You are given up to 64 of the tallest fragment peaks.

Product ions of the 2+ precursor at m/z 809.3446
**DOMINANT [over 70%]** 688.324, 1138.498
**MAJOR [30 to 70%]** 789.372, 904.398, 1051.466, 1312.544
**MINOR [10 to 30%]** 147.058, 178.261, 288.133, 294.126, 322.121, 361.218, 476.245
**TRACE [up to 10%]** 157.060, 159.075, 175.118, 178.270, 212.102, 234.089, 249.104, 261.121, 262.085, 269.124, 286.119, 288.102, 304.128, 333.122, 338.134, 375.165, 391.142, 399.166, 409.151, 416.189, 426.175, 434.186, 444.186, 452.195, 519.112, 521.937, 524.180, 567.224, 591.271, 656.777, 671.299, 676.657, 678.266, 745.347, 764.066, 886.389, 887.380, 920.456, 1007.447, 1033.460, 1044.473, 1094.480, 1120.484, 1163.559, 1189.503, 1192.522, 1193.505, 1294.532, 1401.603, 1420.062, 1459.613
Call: GTFC(pam)SFDTPDDSVR
Match probability: 0.75
Other candidates: other - 0.25
Matched peaks: y10 at 1138.498 | y6 at 688.324 | y7 at 789.372 | y9 at 1051.466 | y8 at 904.398 | y11 at 1312.544 | b3-H2O at 288.133 | y3 at 361.218 | y4 at 476.245 | internal FC(pam)-CO at 294.126 | internal FC(pam) at 322.121 | y1 at 175.118 | y10-H2O at 1120.484 | internal FC(pam)S-H2O at 391.142 | internal C(pam)SFD at 524.180 | y8-H2O at 886.389 | internal C(pam)S at 262.085 | y11 2+ at 656.777 | y8-NH3 2+ at 444.186 | internal FC(pam)S at 409.151 | y8-NH3 at 887.380 | y12 at 1459.613 | y5 at 591.271 | y9-H2O at 1033.460 | y6-NH3 at 671.299 | y11-H2O at 1294.532 | b5 at 567.224 | b2 at 159.075 | internal C(pam)S-CO at 234.089

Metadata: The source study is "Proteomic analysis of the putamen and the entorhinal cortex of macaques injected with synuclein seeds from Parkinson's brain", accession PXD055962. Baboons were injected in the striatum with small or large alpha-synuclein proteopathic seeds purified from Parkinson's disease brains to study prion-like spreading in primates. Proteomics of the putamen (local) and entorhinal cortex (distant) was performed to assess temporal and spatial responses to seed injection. Sample conditions: organism: Papio (baboon). Enzymatic digestion was performed using trypsin. MS instrument: Orbitrap Fusion Lumos | fragmentation: HCD.